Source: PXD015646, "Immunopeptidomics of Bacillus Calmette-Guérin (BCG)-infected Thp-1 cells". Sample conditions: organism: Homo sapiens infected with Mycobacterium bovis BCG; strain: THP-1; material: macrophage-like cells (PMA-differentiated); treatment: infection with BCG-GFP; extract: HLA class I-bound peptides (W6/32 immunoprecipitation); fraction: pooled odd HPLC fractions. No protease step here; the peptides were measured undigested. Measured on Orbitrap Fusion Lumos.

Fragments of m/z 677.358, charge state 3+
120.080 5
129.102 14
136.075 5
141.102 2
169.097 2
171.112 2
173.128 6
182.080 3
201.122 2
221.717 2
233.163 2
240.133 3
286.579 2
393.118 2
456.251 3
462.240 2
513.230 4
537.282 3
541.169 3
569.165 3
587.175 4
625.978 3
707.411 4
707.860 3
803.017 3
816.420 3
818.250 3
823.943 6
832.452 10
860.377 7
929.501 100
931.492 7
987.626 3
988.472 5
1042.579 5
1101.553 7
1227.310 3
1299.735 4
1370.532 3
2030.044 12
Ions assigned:
832.452,y7
929.501,y8 +P
1042.579,y9 +I
1299.735,y11 +EK
823.943,y14++ +EAF
931.492,y16++ +TN
169.097,b2 +AP
513.230,b5 +TNE
860.377,b8 +AFE
988.472,b9 +K
1101.553,b10 +I
707.860,b13++ +PSE
456.251,y8-H2O++
141.102,a2
2030.044,parent
120.080,immonium F
Likeliest peptide: APTNEAFEKIPSETLNRI
Match confidence: near certain
PTMs: none
Molecular formula: C89H144N24O30
Theoretical neutral mass: 2029.0480 Da
Cleavages seen: 9 of 17
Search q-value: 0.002
From protein: Transforming growth factor-beta-induced protein ig-h3 (TGFBI, Q15582)
Protein positions: 279-296
Observed mass: 2029.052 Da